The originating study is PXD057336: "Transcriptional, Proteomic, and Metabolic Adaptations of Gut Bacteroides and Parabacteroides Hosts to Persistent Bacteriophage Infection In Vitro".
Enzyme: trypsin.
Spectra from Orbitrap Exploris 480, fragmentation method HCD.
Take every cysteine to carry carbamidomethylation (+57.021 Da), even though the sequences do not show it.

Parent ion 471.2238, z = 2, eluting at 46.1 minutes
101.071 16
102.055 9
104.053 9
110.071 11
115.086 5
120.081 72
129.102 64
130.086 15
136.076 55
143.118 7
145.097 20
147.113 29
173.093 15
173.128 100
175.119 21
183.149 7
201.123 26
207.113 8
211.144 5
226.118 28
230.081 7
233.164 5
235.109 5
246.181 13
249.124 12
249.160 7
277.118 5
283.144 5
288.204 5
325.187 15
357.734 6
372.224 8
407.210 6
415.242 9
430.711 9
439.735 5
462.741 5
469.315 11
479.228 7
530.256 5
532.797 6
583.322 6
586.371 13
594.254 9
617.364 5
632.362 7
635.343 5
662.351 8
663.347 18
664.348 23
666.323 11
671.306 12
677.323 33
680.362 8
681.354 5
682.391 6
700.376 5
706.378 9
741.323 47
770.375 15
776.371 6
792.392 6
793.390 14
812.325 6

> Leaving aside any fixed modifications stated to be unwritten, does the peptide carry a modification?
Yes, list oxidation on M5.

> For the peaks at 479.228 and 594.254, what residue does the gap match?
The two peaks differ by 115.026; this matches aspartate (D), residue mass 115.027.

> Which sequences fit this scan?
TVFDM(ox)GGAK
Match probability: 99%

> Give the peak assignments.
104.053 [imm. M] | 120.081 [imm. F] | 129.102 [y1-H2O] | 130.086 [y1-NH3] | 147.113 [y1] | 173.128 [a2] | 201.123 [b2] | 479.228 [y5] | 530.256 [y6-CH4SO] | 594.254 [y6] | 677.323 [y7-CH4SO] | 741.323 [y7]

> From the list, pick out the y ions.
y1, y5, y6 and y7.

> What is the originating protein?
Cytosol non-specific dipeptidase (pepD_1, A0A6N2TBZ6, Bacteroides intestinalis), residues 381 to 389; it is shared, with other genes numbering 6.

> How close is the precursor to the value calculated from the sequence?
Against the calculated m/z of 471.2235, the error is +0.7 ppm.

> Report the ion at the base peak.
That's a2 at m/z 173.128, in other words the first 2 residues (TV), charge 1+, minus CO.